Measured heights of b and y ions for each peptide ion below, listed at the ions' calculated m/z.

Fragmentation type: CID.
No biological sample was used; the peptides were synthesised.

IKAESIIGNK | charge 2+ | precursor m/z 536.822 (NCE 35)
242.1863|18 b2
261.1557|1 y2
313.2234|4 b3
318.1772|11 y3
431.2613|9 y4
442.2660|4 b4
480.2797|64 y9++
544.3453|3 y5
631.3774|17 y6
642.3821|6 b6
755.4662|10 b7
760.4199|19 y7
812.4876|2 b8
831.4570|100 y8
926.5306|4 b9
959.5520|2 y9

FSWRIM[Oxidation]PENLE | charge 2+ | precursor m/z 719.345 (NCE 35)
261.1445|4 y2
375.1874|2 y3
504.2300|2 y4
532.2551|2 b8++
577.2881|5 b4
589.2766|15 b9++
601.2828|76 y5
602.2950|33 y9++
645.8110|100 y10++
690.3722|12 b5
748.3182|5 y6
837.4076|81 b6
861.4022|4 y7
934.4604|1 b7
1017.5034|2 y8
1063.5029|8 b8
1177.5459|9 b9
1203.5826|2 y9
1290.6147|4 y10

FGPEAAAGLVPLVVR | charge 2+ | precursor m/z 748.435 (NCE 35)
274.1874|7 y2
373.2558|2 y3
431.1925|3 b4
486.3398|3 y4
497.8240|1 y10++
502.2296|7 b5
573.2667|18 b6
583.3926|100 y5
644.3038|37 b7
646.3903|24 y13++
674.9010|4 y14++
682.4610|51 y6
701.3253|8 b8
795.5451|21 y7
814.4094|34 b9
852.5665|84 y8
913.4778|53 b10
923.6036|45 y9
994.6407|33 y10
1010.5306|9 b11
1065.6779|9 y11
1123.6146|2 b12
1222.6830|6 b13
1321.7515|3 b14

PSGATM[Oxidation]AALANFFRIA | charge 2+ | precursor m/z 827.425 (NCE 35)
242.1135|1 b3
313.1506|4 b4
359.2401|14 y3
414.1983|4 b5
506.3085|20 y4
561.2337|4 b6
632.2708|8 b7
653.3770|22 y5
671.3528|2 y12++
703.3079|14 b8
706.8714|1 y13++
726.3586|100 b14++
735.3821|4 y14++
767.4199|45 y6
778.8981|3 y15++
782.9007|46 b15++
816.3920|7 b9
838.4570|61 y7
887.4291|11 b10
951.5411|49 y8
1001.4720|8 b11
1022.5782|40 y9
1093.6152|31 y10
1148.5405|7 b12
1240.6506|13 y11
1295.6089|5 b13
1341.6984|13 y12
1412.7355|2 y13
1451.7100|5 b14
1469.7570|5 y14
1556.7889|1 y15

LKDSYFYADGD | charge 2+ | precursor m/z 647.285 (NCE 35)
191.0663|7 y2
242.1863|7 b2
306.0932|19 y3
357.2133|3 b3
377.1303|25 y4
377.6921|2 b6++
444.2453|6 b4
459.2238|4 b7++
494.7424|3 b8++
540.1936|100 y5
552.2559|28 b9++
580.7666|24 b10++
590.7433|8 y10++
607.3086|65 b5
687.2620|67 y6
754.3770|100 b6
850.3254|13 y7
917.4404|95 b7
937.3574|3 y8
988.4775|58 b8
1052.3844|19 y9
1103.5044|45 b9
1160.5259|5 b10
1180.4794|4 y10

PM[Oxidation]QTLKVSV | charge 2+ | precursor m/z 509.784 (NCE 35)
205.1183|42 y2
245.0954|42 b2
304.1867|17 y3
358.1940|5 b6++
373.1540|27 b3
387.7396|5 y7++
407.7282|100 b7++
432.2816|29 y4
451.2442|88 b8++
461.2573|14 y8++
474.2017|19 b4
545.3657|14 y5
587.2858|54 b5
646.4134|24 y6
715.3807|46 b6
774.4720|44 y7
814.4492|44 b7
901.4811|8 b8
921.5074|8 y8

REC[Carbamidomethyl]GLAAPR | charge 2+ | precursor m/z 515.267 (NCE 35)
175.1190|12 y1
272.1717|13 y2
286.1510|5 b2
308.6472|1 b5++
343.2088|6 y3
344.1658|1 b6++
414.2459|9 y4
446.1816|3 b3
503.2031|5 b4
527.3300|4 y5
584.3515|12 y6
616.2872|8 b5
687.3243|26 b6
744.3821|33 y7
758.3614|100 b7
855.4141|20 b8
873.4247|39 y8

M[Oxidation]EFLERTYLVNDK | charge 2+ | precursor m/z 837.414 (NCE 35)
262.1397|22 y2
376.1827|67 y3
424.1537|11 b3
475.2511|44 y4
543.7499|22 b8++
588.3351|44 y5
649.8261|22 b10++
666.2803|33 b5
699.3748|78 y11++
751.3985|33 y6
764.3610|11 b12++
822.3815|11 b6
923.4291|22 b7
1008.5472|33 y8
1086.4924|44 b8
1199.5765|78 b9
1298.6449|100 b10
1412.6879|22 b11
1527.7148|56 b12

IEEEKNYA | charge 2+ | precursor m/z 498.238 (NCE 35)
243.1339|57 b2
253.1183|5 y2
367.1612|4 y3
372.1765|10 b3
377.1743|1 y6++
441.6956|11 y7++
453.7138|31 b7++
624.2988|15 y5
629.3141|3 b5
743.3570|12 b6
753.3414|100 y6
882.3840|10 y7
906.4203|5 b7

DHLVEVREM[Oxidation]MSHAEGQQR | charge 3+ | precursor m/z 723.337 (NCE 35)
253.0931|21 b2
366.1772|22 b3
413.2017|6 y7++
456.7177|2 y8++
465.2456|6 b4
488.2576|14 y4
489.7538|1 b8++
522.2380|1 y9++
563.2715|4 b9++
594.2882|7 b5
595.7557|8 y10++
617.3002|16 y5
628.7917|4 b10++
660.2770|8 y11++
672.3077|12 b11++
688.3373|26 y6
693.3566|10 b6
738.3275|9 y12++
740.8372|4 b12++
776.3558|9 b13++
787.8618|31 y13++
825.3962|9 y7
840.8771|11 b14++
849.4577|2 b7
852.3831|40 y14++
901.9172|100 y15++
912.4282|6 y8
933.4171|3 b16++
958.4593|90 y16++
978.5003|4 b8
997.4464|8 b17++
1043.4688|2 y9

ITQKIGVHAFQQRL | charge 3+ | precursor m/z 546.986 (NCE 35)
215.1390|12 b2
288.2030|2 y2
343.1976|3 b3
381.7165|2 y6++
416.2616|19 y3
439.2664|23 b8++
450.2459|33 y7++
471.2926|8 b4
474.7849|20 b9++
499.7802|5 y8++
528.2909|42 y9++
584.3766|48 b5
612.3484|5 b11++
641.3981|2 b6
648.8804|50 y11++
676.3777|3 b12++
691.3886|58 y5
712.9097|56 y12++
740.4665|8 b7
754.4282|8 b13++
762.4257|56 y6
763.4335|100 y13++
877.5254|3 b8
899.4846|8 y7
1055.5745|3 y9
1168.6586|2 y10